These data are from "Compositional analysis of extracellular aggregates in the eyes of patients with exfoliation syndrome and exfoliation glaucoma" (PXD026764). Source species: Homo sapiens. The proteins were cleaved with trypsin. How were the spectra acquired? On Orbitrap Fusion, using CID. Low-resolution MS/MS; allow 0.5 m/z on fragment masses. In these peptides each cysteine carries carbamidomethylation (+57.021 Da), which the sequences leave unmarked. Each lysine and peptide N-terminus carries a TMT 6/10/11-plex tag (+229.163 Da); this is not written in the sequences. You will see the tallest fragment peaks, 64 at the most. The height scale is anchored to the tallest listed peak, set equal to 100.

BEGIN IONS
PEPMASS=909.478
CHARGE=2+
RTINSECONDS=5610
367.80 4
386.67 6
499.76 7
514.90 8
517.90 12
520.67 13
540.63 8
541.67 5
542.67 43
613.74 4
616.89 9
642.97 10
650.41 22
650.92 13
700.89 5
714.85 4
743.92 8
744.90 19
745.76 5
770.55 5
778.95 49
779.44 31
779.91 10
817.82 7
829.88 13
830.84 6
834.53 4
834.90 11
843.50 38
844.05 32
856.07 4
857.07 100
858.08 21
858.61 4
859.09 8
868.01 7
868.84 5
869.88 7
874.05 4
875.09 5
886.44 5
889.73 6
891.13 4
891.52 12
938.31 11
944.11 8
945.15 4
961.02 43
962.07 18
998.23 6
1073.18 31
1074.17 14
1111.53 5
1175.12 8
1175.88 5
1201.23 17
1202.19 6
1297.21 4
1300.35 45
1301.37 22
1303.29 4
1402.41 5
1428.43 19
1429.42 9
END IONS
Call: WVQTLSEQVQEEL
Certainty: 99%
Bond coverage: 10 of 12
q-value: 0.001
From protein: Apolipoprotein E (APOE, P02649)
Species: Homo sapiens
Residues whose order the peaks leave open: E11-L13
Peaks accounted for:
| m/z | ion |
|---|---|
| 514.90 | b2 |
| 517.90 | y4 |
| 616.89 | y5 |
| 642.97 | b3 |
| 744.90 | y6 |
| 745.76 | y6 isotope |
| 856.07 | y7-H2O |
| 857.07 | b5 |
| 858.08 | b5 isotope |
| 874.05 | y7 |
| 944.11 | b6 |
| 945.15 | b6 isotope |
| 961.02 | y8 |
| 962.07 | y8 isotope |
| 1073.18 | b7 |
| 1074.17 | y9 |
| 1175.12 | y10 |
| 1201.23 | b8 |
| 1202.19 | b8 isotope |
| 1300.35 | b9 |
| 1301.37 | b9 isotope |
| 1303.29 | y11 |
| 1402.41 | y12 |
| 1428.43 | b10 |
| 1429.42 | b10 isotope |